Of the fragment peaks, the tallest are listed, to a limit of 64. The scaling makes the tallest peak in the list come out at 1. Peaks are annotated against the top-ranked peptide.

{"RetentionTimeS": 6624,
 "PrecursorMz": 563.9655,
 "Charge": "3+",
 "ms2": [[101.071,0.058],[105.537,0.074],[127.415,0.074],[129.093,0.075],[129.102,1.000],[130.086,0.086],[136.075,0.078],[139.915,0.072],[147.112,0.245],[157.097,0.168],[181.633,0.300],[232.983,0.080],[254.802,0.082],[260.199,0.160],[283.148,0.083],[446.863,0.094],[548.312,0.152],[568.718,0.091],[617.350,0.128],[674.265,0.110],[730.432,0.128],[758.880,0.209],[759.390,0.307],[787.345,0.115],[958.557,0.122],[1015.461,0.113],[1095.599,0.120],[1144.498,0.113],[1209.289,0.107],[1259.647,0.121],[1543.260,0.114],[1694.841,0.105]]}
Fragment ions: y1 (147.112), y2 (260.199), y5 (617.350), y6 (730.432), y8 (958.557), y9 (1095.599), y9^2 (548.312), b2 (157.097), y1-NH3 (130.086), y12-NH3^2 (758.880), a2 (129.102), imm Q (101.071), imm Y (136.075)
Likeliest peptide: GVQFYHDLIDELIK
Probability correct: 0.95
Theoretical neutral mass: 1688.8774 Da
Intensity explained: 54%
Cleavages seen: 7 of 13
Neutral mass: 1688.875 Da
Residues whose order the peaks leave open: G1-V2, Q3-Y5, D7-L8, D10-L12

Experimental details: Species of origin: Arabidopsis thaliana. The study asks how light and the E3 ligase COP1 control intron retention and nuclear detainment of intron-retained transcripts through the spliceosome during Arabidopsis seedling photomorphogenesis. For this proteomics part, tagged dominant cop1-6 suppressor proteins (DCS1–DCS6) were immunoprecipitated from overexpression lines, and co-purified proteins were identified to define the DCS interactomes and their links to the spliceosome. Experimental condition: genotype: DCS2 overexpression (YFP tag); treatment: immunoprecipitation bait DCS2 (YFP tag). Proteins were subjected to digestion with trypsin. Fragment spectra were generated by HCD and measured on Orbitrap Fusion.